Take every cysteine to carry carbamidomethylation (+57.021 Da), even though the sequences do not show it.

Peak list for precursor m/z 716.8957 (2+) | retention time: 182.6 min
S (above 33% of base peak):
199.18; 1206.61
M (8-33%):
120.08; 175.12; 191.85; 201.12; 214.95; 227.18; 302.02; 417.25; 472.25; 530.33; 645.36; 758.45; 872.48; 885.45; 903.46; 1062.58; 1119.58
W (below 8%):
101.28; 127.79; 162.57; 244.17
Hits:
  LISGW(+3.99)NIDILER	0.90
Share of listed intensity explained: 80% | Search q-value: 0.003 | From protein: Myomesin-3 (MYOM3, Q5VTT5) | Location: 1008-1019
Labelled peaks:
ion	m/z
y1	175.12
a2	199.18
internal IS	201.12
b2	227.18
y3	417.25
y4	530.33
y5	645.36
y6	758.45
y7	872.48
b8-18	885.45
b8	903.46
y8	1062.58
y9	1119.58
y10	1206.61

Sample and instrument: Sample species: Homo sapiens. Proteins were proteolysed with trypsin. Method used for fragmentation: HCD.